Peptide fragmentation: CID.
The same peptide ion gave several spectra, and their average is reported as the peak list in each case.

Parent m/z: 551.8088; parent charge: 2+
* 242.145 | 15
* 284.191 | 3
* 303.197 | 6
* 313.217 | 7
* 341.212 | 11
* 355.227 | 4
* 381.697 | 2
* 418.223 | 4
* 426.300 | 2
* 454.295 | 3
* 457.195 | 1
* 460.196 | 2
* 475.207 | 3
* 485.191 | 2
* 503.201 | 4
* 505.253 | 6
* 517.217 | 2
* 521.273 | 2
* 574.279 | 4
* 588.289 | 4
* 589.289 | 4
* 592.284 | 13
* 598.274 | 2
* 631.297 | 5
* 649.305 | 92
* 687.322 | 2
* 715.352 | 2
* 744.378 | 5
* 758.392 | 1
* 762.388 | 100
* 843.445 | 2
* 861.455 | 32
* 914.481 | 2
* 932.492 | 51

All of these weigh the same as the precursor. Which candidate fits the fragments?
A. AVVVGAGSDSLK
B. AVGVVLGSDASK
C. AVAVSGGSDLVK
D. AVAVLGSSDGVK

Answer: D
A count of matched b and y ions gives 2 for A, 1 for B, 7 for C and 12 for D.

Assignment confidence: very strong, 99%
Annotated peaks:
m/z 242.15: b3
m/z 284.19: internal AVL
m/z 303.20: y3
m/z 313.22: a4
m/z 341.21: b4
m/z 381.70: y8^2+
m/z 418.22: y4
m/z 426.30: a5
m/z 454.30: b5
m/z 505.25: y5
m/z 574.28: y6-H2O
m/z 592.28: y6
m/z 631.30: y7-H2O
m/z 649.31: y7
m/z 744.38: y8-H2O
m/z 762.39: y8
m/z 843.45: y9-H2O
m/z 861.46: y9
m/z 914.48: y10-H2O
m/z 932.49: y10